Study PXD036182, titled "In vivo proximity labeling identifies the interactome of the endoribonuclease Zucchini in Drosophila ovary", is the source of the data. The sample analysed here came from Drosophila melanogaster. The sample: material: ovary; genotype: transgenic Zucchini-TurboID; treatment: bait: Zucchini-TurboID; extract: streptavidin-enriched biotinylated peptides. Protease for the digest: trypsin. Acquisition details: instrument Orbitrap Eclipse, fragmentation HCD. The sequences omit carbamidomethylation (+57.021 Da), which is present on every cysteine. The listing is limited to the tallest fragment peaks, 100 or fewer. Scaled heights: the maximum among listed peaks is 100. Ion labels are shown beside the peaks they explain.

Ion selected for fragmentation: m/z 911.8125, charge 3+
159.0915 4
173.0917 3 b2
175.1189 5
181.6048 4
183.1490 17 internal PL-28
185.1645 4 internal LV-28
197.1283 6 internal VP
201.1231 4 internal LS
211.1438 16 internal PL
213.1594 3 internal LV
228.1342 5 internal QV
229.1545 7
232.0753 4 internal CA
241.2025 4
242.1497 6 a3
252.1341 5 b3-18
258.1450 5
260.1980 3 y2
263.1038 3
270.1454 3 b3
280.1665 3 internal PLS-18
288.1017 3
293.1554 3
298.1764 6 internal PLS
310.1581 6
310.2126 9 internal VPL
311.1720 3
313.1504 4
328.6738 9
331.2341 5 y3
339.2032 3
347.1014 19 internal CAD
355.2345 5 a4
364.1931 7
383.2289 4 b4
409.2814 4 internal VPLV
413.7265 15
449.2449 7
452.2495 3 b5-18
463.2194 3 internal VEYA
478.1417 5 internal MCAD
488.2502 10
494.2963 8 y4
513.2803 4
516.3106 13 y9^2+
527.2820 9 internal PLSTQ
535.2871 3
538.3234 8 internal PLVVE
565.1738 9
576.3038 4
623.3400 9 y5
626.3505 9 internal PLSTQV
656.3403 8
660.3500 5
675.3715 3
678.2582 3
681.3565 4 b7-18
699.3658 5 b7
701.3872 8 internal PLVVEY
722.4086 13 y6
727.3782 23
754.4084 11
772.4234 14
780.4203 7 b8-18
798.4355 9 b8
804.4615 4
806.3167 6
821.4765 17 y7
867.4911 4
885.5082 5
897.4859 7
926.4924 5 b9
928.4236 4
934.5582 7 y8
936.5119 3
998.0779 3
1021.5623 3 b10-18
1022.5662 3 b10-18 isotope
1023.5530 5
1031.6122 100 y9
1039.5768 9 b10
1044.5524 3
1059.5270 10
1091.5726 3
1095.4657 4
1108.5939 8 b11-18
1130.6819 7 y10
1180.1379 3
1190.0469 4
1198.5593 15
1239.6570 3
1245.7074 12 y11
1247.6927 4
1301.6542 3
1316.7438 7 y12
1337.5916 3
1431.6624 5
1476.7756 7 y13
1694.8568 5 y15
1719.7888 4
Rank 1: ATPLSTQVQLSMCADVPLVVEYAIK [firm, 99%]
Modifications: only the fixed ones; Molecular formula: C121H201N29O38S2; Calculated monoisotopic mass: 2732.4129 Da; Matched intensity: 60%; Source protein: Proliferating cell nuclear antigen (PCNA, P17917); Measured neutral mass: 2732.416 Da; Order taken from the database: A1-T2, S5-Q7, S11-M12, I24-K25